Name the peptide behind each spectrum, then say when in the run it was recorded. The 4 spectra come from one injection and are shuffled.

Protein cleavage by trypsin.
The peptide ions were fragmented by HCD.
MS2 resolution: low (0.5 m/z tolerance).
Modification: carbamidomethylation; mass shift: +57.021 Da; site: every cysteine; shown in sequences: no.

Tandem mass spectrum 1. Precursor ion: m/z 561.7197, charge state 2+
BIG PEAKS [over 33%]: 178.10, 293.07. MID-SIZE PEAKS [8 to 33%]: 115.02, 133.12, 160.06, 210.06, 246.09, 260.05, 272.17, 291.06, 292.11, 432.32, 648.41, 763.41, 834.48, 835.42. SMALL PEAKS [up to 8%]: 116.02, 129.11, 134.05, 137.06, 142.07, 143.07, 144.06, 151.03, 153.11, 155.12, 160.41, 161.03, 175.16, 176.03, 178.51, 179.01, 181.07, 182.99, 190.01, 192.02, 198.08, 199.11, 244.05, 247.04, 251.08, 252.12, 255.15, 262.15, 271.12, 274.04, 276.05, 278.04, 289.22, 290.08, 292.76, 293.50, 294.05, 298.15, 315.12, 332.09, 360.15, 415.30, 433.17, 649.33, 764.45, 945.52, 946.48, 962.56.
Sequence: CQADSECPR
ID confidence: high
Fragment assignments:
mz,ion
834.48,y7
648.41,y5
133.12,a1
835.42,y7 iso1
272.17,b2-NH3 or y2
763.41,y6
432.32,y3
255.15,y2-NH3
289.22,b2
945.52,y8-NH3
649.33,y5 iso1
764.45,y6 iso1
415.30,y3-NH3
175.16,y1
360.15,b3
962.56,y8
433.17,y3 iso1
946.48,y8-NH3 iso1
Eluted at 21.4 min

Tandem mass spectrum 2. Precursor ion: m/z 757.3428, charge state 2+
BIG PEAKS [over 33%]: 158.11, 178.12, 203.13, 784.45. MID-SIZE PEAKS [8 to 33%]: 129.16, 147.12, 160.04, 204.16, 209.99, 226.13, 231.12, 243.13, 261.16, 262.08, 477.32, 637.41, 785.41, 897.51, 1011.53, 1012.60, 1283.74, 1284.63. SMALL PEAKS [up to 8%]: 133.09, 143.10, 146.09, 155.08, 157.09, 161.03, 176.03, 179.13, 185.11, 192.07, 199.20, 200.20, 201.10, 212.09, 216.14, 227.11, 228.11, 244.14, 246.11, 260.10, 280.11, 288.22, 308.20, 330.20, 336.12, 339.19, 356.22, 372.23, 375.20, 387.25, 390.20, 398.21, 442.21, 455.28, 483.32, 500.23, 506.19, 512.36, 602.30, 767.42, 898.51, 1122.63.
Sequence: MVGSQNIFCSENK
ID confidence: high
Fragment assignments:
mz,ion
203.13,a2
784.45,y6
261.16,y2
129.16,y1-H2O
637.41,y5
785.41,y6 iso1
1283.74,y11
231.12,b2
897.51,y7
1284.63,y11 iso1
477.32,y4
1011.53,y8
147.12,y1
243.13,y2-H2O
1012.60,y8 iso1
1122.63,y9-NH3
260.10,a3
372.23,y3-H2O
288.22,b3
390.20,y3
375.20,b4
898.51,y7 iso1
767.42,y6-NH3
Eluted at 48.1 min

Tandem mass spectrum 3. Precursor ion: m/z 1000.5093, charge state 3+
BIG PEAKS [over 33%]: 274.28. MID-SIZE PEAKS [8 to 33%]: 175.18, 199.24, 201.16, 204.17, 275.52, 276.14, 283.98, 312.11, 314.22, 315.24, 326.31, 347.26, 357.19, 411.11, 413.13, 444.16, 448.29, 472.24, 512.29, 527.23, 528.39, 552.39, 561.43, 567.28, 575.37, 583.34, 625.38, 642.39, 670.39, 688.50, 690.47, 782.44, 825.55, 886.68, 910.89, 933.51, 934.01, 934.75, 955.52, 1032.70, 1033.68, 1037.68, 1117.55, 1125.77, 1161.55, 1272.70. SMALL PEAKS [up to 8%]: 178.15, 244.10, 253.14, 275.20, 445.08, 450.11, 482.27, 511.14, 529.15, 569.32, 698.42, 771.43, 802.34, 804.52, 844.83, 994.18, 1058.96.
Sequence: GGELSMLVLLPSEVDGLQEVEDQLTAEK
ID confidence: high
Fragment assignments:
mz,ion
933.51,y8
448.29,y4
276.14,y2
1161.55,y10
670.39,b7-H2O
357.19,b4
444.16,b5
347.26,y3
688.50,b7
561.43,y5
575.37,b6
244.10,b3
994.18,y18^2
804.52,y7
Eluted at 109.8 min

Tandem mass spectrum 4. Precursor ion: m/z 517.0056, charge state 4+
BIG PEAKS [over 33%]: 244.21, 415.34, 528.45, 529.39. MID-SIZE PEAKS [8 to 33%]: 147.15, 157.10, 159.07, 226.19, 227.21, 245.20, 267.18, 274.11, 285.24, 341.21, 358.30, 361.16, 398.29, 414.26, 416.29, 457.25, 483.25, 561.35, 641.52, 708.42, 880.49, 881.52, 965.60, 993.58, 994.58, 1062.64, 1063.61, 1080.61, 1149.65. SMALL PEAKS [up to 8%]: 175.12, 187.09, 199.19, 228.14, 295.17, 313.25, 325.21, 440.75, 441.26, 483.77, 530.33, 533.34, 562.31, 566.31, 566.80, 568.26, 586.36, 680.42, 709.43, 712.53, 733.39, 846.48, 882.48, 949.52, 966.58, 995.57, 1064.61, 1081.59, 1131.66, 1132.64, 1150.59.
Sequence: FFEHFGDLSSADAILGNPK
ID confidence: high
Fragment assignments:
mz,ion
528.45,y5
244.21,y2
415.34,y4
529.39,y5 iso1
880.49,b7
267.18,a2
993.58,b8
226.19,y2-H2O
881.52,b7 iso1
416.29,y4 iso1
561.35,b4
147.15,y1
708.42,b5
398.29,y4-NH3
358.30,y3
641.52,y6
1080.61,b9
341.21,y3-NH3
414.26,y8^2
965.60,a8
1149.65,b10-H2O
562.31,b4 iso1
1150.59,b10-H2O iso1
1081.59,b9 iso1
709.43,b5 iso1
295.17,b2
533.34,a4
680.42,a5
712.53,y7
Eluted at 80.4 min